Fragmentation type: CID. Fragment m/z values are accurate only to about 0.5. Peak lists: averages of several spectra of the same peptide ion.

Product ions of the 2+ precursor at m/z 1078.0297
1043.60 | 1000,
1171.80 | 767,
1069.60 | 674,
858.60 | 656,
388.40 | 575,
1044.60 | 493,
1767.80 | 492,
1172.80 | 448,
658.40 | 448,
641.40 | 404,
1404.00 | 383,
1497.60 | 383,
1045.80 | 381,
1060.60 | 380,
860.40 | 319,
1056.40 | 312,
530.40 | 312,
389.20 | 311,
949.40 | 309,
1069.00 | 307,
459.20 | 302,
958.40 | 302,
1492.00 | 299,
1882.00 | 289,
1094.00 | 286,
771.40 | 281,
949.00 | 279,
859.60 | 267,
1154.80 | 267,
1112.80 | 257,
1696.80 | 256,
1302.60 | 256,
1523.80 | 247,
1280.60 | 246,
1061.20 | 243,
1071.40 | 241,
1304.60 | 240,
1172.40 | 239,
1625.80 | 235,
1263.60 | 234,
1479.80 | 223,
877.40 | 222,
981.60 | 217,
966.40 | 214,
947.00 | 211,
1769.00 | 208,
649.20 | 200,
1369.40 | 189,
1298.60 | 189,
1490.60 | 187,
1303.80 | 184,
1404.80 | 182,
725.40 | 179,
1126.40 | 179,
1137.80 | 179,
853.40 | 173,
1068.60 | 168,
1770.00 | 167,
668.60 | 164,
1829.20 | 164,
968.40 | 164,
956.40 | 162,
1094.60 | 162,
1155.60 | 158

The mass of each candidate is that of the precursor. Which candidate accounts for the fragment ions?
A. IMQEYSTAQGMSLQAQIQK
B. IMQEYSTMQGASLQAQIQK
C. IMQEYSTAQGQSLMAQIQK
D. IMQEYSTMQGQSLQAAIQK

Final answer: D, IMQEYSTMQGQSLQAAIQK. The counts of b and y ions that match are 7 for A, 10 for B, 7 for C and 18 for D.

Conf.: 0.99
Ions assigned:
y10 1043.60
y11 1171.80
y8 858.60
y3 388.40
y10 isotope 1044.60
b16 1767.80
y6 658.40
y13 1404.00
b13 1497.60
y5 530.40
precursor-H2O++ 1069.00
y4 459.20
y7 771.40
y8 isotope 859.60
b15 1696.80
y12 1302.60
b11-NH3 1280.60
b14 1625.80
b13-H2O 1479.80
b8-H2O 966.40
b16 isotope 1769.00
y14 1490.60
y13 isotope 1404.80
b7 853.40
a8 or y17++ 956.40
b9-H2O 1094.60